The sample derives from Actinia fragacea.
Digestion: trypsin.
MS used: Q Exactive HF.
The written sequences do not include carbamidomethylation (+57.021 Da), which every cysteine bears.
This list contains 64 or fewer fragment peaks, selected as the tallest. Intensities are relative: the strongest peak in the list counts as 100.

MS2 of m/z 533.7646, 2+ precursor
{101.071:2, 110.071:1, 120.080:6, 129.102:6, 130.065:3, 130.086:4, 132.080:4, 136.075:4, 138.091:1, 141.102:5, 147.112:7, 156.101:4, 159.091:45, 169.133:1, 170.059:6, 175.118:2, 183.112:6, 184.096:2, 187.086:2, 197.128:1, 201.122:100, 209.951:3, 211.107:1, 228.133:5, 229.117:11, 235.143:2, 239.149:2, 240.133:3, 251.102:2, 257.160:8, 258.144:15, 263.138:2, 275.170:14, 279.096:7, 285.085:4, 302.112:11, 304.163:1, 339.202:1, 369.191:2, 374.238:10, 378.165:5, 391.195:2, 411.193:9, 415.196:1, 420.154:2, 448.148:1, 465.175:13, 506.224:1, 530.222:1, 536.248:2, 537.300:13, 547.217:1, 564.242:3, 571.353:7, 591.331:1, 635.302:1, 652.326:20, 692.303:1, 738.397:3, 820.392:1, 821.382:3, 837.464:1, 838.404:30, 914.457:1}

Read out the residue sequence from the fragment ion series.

Precursor m/z 533.7646, charge 2+, neutral mass 1065.515 Da.

Reading the y ions from the C-terminus, with water plus a proton (19.018) as the start:
y1 147.112: +128.094 = K
y2 275.170: +128.058 = Q
y3 374.238: +99.068 = V
y4 537.300: +163.062 = Y
y5 652.326: +115.026 = D
y6 838.404: +186.078 = W
Last y ion to whole peptide (MH+): 228.12 = a gap that could be D + L/I, or E + V

b series (read from the N-terminus; start 1.007, a proton):
b2 229.117: +228.110 = a gap that could be D + L/I, or E + V, or M + P
b3 415.196: +186.079 = W
b4 530.222: +115.026 = D

Partial sequence: [228.110 Da]WDYVQK.

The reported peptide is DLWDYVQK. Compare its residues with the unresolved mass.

228.110 = DL (calculated 228.111)
Calculated mass 1065.513 Da; observed 1065.515 Da.

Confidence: 99%
Ions assigned: 101.071 Imm-Q, 129.102 y1-H2O, 130.086 y1-NH3, 136.075 Imm-Y, 147.112 y1, 159.091 Imm-W, 201.122 a2, 211.107 b2-H2O, 228.133 int(VQ), 229.117 b2, 235.143 int(YV-CO), 251.102 int(DY-CO), 257.160 y2-H2O, 258.144 y2-NH3, 263.138 int(YV), 275.170 y2, 279.096 int(DY), 302.112 int(WD), 374.238 y3, 378.165 int(DYV), 391.195 int(YVQ), 411.193 y6-NH3²⁺, 415.196 b3, 465.175 int(WDY), 506.224 int(DYVQ), 530.222 b4, 537.300 y4, 564.242 int(WDYV), 635.302 y5-NH3, 652.326 y5, 820.392 y6-H2O, 821.382 y6-NH3, 838.404 y6